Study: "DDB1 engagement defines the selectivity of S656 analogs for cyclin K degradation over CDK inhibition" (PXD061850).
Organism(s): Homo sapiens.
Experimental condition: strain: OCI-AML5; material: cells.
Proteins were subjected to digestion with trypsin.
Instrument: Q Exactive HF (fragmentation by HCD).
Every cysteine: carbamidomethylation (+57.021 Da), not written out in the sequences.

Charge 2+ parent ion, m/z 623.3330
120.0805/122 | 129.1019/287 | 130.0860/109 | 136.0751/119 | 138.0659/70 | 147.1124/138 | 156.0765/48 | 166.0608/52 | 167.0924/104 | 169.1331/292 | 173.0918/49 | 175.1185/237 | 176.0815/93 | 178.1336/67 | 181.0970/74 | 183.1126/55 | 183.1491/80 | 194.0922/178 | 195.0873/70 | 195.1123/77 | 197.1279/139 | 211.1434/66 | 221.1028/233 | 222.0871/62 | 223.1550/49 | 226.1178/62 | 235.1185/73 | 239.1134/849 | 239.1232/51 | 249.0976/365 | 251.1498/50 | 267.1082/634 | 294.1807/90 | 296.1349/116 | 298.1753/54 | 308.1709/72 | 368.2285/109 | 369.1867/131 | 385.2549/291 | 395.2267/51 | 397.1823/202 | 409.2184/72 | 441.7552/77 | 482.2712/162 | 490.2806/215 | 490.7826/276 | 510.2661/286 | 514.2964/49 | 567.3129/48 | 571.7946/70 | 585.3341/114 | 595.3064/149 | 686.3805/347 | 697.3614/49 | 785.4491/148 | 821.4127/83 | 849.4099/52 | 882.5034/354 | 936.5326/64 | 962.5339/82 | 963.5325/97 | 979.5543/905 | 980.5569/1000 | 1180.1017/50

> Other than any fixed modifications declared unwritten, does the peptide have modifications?
No, nothing to report.

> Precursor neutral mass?
Using (m/z − 1.00728) × 2, the mass is 1244.651 Da.

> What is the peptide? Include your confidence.
HEPPVTAEPIR
Estimated confidence: 0.99

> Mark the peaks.
PV-CO internal: 169.1331
TA internal: 173.0918
y1+: 175.1185
PI-CO internal: 183.1491
PP internal: 195.1123
PV internal: 197.1279
PI internal: 211.1434
a2+: 239.1134
b2-H2O+: 249.0976
b2+: 267.1082
PPV internal: 294.1807
PVT internal: 298.1753
y3-NH3+: 368.2285
y3+: 385.2549
PPVT internal: 395.2267
y8++: 441.7552
y9++: 490.2806
y4+: 514.2964
y5+: 585.3341
PPVTAE internal: 595.3064
y6+: 686.3805
y7+: 785.4491
y8+: 882.5034
y9-NH3+: 962.5339
y9-NH3+ isotope: 963.5325
y9+: 979.5543
y9+ isotope: 980.5569